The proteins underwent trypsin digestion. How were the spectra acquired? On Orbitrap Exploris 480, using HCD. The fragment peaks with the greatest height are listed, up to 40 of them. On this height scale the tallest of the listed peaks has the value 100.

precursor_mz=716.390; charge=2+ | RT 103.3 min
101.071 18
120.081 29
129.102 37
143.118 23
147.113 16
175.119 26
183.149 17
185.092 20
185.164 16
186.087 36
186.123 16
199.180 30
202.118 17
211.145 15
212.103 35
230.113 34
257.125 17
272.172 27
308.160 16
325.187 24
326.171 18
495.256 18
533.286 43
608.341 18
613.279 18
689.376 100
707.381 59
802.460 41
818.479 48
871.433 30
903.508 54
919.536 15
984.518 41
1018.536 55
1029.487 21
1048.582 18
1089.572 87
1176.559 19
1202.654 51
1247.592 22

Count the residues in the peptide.
The peptide is 14 residues long.

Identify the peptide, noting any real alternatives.
1. QTIADTLGVGGIMR	90%

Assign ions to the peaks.
| m/z | ion |
|---|---|
| 175.12 | y1 |
| 533.29 | y5 |
| 689.38 | y7 |
| 802.46 | y8 |
| 903.51 | y9 |
| 1018.54 | y10 |
| 1089.57 | y11 |
| 1202.65 | y12 |
| 230.11 | b2 |
| 212.10 | b2-H2O |
| 325.19 | b3-H2O |
| 326.17 | b3-NH3 |
| 613.28 | b6-NH3 |
| 101.07 | a1 |
| 202.12 | a2 |
| 707.38 | p-H2O²⁺ |
Likely interfering peptide: GLMAKPSGEIIETPIISNFK, 3+, precursor 715.72. Ions: y1 147.11, y4 495.26, y5 608.34, y7 818.48, b9 871.43, b10 984.52